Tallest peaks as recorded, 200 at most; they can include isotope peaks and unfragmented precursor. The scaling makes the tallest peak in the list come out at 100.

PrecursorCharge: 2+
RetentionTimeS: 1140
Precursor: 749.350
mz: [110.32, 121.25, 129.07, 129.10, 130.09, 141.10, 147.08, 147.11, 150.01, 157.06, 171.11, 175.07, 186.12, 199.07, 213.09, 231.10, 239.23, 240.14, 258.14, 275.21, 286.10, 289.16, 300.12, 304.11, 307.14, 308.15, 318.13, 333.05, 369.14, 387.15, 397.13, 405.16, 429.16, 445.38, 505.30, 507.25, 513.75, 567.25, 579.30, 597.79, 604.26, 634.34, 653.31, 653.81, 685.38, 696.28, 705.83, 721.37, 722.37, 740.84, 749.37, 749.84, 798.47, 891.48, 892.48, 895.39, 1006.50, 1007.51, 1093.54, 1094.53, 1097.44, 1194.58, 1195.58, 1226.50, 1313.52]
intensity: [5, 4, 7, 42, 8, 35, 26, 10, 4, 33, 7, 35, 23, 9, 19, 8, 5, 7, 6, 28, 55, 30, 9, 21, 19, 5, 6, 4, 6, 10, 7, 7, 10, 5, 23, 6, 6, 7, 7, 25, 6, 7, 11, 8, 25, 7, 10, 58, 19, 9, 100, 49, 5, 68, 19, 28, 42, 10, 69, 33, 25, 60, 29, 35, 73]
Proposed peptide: SSETSDGLSETEKK
Confidence: very strong, 99%
Explained intensity: 60%
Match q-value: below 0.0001
Order taken from the database: G7-L8, T11-E12
Peak labels:
y10	1093.54
y8	891.48
y11	1194.58
y6	721.37
b3-H2O	286.10
y9	1006.50
y1-H2O	129.10
b2	175.07
y10 M+1	1094.53
b2-H2O	157.06
y11 M+1	1195.58
y2	275.21
a2	147.08
y11²⁺	597.79
y4	505.30
b3	304.11
y6 M+1	722.37
int ET-H2O	213.09
y8 M+1	892.48
y12-H2O²⁺	653.31
y9 M+1	1007.51
y1	147.11
b4-H2O	387.15
y13²⁺	705.83
int SET-H2O	300.12
precursor-NH3²⁺	740.84
y1-NH3	130.09
y12-H2O²⁺ M+1	653.81
int ET	231.10
int EK-H2O	240.14
y5	634.34
int GL	171.11
b4	405.16
int SET	318.13
int EK	258.14

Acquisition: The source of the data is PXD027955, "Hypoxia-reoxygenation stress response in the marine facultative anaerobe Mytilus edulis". This sample is of Mytilus edulis origin. Sample details: material: digestive gland mitochondria; extract: phosphoprotein enrichment; treatment: normoxic control. The proteins were cleaved with trypsin. Run on Q Exactive.